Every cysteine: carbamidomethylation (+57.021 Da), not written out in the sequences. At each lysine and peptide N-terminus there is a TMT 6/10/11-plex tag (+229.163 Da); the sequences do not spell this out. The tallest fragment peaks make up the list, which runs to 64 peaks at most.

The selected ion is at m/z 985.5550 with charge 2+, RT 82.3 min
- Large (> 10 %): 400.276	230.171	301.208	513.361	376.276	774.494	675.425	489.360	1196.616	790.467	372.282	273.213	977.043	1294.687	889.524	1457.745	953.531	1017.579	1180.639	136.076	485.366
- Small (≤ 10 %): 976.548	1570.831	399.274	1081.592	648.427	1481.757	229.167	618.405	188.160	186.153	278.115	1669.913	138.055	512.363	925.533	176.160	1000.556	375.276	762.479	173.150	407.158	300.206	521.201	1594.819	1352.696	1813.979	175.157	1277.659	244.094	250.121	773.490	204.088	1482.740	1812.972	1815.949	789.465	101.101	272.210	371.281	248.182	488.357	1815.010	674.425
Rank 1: AVLYNYQDVGELK
How sure: almost certain, 99%
Other possibilities: none
Modified residues: only the fixed ones
Molecular formula: C85[13C]8H146N18[15N]2O26
Theoretical neutral mass: 1969.0926 Da
Bond coverage: 12 of 12
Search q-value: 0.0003
Source protein: Complement C3 (C3, A0ABI8ASK7)
Species: Felis catus
Neutral mass: 1969.095 Da
Stretches of unproven order: none
What each peak is:
136.076 → Y immonium
230.171 → intact tag
244.094 → int QD
250.121 → int YN-CO
273.213 → a1
278.115 → int YN
301.208 → b1
372.282 → a2
376.276 → y1
400.276 → b2
407.158 → int YQD
485.366 → a3
489.360 → y2
513.361 → b3
521.201 → int NYQD
618.405 → y3
675.425 → y4
774.494 → y5
790.467 → b5
889.524 → y6
925.533 → a6
953.531 → b6
976.548 → p-H2O^2
977.043 → p-NH3^2
1000.556 → y7-NH3
1017.579 → y7
1081.592 → b7
1180.639 → y8
1196.616 → b8
1294.687 → y9
1352.696 → b10
1457.745 → y10
1481.757 → b11
1570.831 → y11
1669.913 → y12

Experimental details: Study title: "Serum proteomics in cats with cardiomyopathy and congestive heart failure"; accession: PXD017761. The sample comes from Felis catus. Conditions of this sample: material: serum. Proteins were proteolysed with trypsin. Instrument used: Q Exactive.